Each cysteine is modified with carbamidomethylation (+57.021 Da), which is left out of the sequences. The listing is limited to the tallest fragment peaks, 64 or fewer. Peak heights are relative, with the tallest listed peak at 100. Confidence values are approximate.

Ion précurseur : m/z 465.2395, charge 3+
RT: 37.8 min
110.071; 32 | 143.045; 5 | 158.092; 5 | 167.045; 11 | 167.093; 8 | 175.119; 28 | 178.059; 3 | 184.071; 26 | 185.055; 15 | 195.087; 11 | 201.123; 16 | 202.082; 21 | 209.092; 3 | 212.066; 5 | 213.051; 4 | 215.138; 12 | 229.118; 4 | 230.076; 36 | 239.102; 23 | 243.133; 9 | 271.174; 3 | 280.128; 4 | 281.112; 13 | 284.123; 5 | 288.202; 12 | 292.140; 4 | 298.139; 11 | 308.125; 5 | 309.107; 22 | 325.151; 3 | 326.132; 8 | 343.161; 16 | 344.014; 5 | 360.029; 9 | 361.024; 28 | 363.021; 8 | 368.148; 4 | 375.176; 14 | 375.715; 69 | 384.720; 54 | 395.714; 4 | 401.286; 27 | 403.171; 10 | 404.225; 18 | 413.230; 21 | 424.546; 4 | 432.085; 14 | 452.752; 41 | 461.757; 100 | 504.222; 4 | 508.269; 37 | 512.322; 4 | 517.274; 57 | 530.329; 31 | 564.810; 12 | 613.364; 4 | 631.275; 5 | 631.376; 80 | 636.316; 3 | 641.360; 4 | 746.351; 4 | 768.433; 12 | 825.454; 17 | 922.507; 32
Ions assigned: 110.071 immonium H, 158.092 y1-17, 167.093 internal GH-28, 175.119 y1, 195.087 internal GH, 201.123 internal DL-28, 202.082 a2, 212.066 b2-18, 213.051 b2-17, 215.138 internal LE-28, 229.118 internal DL, 230.076 b2, 243.133 internal LE, 271.174 y2-17, 284.123 internal EPG, 288.202 y2, 292.140 internal PGH, 325.151 b3-18, 326.132 b3-17, 343.161 b3, 375.715 y6-18^2+, 384.720 y6^2+, 401.286 y3, 404.225 y7-18^2+, 413.230 y7^2+, 452.752 y8-18^2+, 461.757 y8^2+, 512.322 y4-18, 517.274 y9-18^2+, 530.329 y4, 613.364 y5-18, 631.376 y5, 768.433 y6, 825.454 y7, 922.507 y8
Best hit: NDLEPGHTELLR
ID confidence: confident
Close rivals: -
Chemical formula: C59H96N18O21 | Calculated monoisotopic mass: 1392.6997 Da | Precursor mass error: -2.2 ppm | Share of listed intensity explained: 72% | Backbone bonds with an ion: 10 of 11 | Species: Homo sapiens | Residues whose order the peaks leave open: N1-D2

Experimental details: Organism of origin: Homo sapiens. Precursor fragmentation: HCD.